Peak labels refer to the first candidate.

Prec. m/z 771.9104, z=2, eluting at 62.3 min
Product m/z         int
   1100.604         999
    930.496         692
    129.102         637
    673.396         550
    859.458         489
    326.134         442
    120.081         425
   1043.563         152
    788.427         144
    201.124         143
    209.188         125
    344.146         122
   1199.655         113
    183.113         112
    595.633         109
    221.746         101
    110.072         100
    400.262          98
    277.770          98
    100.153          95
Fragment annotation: 201.124 = a2; 326.134 = b3-H2O; 344.146 = b3; 673.396 = y6; 788.427 = y7; 859.458 = y8; 930.496 = y9; 1100.604 = y11; 1199.655 = y12
Putative peptide: EVDVGLAADVGTLQR
Confidence in the match: good, 90%
Theoretical neutral mass: 1541.8049 Da
Intensity explained: 64%
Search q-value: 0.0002
Source protein: Delta(3,5)-Delta(2,4)-dienoyl-CoA isomerase, mitochondrial (ECH1, Q13011)
Position in protein: 197-211
Measured neutral mass: 1541.806 Da
Stretches of unproven order: E1-D3, G5-L6, V10-R15

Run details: Sample: Homo sapiens. Recorded for this sample: run type: fraction series; material: kidney cortex biopsy, pooled; fraction: gel slice 17. Peptides were produced with trypsin as the protease. Instrument | Q Exactive HF.